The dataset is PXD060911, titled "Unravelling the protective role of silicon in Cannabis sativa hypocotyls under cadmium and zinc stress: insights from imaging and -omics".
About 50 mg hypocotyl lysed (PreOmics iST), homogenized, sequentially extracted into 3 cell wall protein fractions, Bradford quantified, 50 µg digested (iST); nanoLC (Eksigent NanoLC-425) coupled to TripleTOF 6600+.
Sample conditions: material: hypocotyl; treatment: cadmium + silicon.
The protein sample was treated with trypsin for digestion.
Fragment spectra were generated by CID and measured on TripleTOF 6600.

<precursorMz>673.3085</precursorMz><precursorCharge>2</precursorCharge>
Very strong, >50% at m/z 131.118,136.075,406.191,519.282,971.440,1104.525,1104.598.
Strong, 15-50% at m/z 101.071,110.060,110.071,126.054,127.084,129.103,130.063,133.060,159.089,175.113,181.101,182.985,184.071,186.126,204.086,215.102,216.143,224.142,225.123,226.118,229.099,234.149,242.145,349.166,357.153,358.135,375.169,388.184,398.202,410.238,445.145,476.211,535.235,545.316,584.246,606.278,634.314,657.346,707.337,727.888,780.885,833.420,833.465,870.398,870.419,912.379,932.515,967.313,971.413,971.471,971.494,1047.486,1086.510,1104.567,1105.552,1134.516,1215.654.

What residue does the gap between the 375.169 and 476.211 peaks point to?
The residue mass of threonine (T) is 101.048, which matches the gap of 101.042.

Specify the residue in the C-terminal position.
K = lysine.

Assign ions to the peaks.
234.149 y2
349.166 y3
606.278 y5
707.337 y6
870.398 y7
971.440 y8
1134.516 y9
375.169 b3
476.211 b4
129.103 y1-H2O
357.153 b3-H2O
358.135 b3-NH3
136.075 immonium Y

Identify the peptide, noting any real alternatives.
{"NPYTYTAWDSK": "99%"}

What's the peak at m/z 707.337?
Ion: y6. m/z: 707.337. Corresponds to the last 6 residues (TAWDSK), charge 1+.

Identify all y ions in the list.
y2, y3, y5, y6, y7, y8 and y9.

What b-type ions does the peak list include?
b3 and b4.